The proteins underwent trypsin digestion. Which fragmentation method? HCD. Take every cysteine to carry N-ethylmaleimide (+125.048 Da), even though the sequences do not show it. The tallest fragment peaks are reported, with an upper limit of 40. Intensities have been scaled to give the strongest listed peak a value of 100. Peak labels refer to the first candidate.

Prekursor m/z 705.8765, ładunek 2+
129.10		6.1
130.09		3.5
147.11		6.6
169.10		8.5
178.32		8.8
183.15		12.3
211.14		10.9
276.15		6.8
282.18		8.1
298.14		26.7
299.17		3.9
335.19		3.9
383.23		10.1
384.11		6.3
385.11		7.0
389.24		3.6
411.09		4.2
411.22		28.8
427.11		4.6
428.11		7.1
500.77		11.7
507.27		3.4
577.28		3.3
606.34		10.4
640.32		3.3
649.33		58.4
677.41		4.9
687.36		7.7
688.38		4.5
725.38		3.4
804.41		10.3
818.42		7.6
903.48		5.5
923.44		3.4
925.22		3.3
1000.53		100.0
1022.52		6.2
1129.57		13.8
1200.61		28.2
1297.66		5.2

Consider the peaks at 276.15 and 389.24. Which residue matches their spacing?
Between the peaks lies a gap of 113.09, matching leucine or isoleucine (L/I), for which the residue mass is 113.08.

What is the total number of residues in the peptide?
13 residues.

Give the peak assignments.
147.11 = y1 +K; 276.15 = y2 +E; 389.24 = y3 +L; 804.41 = y7; 903.48 = y8 +V; 1000.53 = y9 +P; 500.77 = y9^2; 1129.57 = y10 +E; 1200.61 = y11 +A; 1297.66 = y12 +P; 649.33 = y12^2; 211.14 = b2 +LP; 282.18 = b3 +A; 411.22 = b4 +E; 923.44 = b9; 1022.52 = b10 +V; 129.10 = y1-18; 130.09 = y1-17; 640.32 = y12-18^2; 183.15 = a2; 383.23 = a4; 169.10 = int PA; 298.14 = int PAE

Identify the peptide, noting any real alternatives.
LPAEPVSNDVLEK, probability 99%

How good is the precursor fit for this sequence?
Theoretical m/z 705.8774; mass error -1.2 ppm.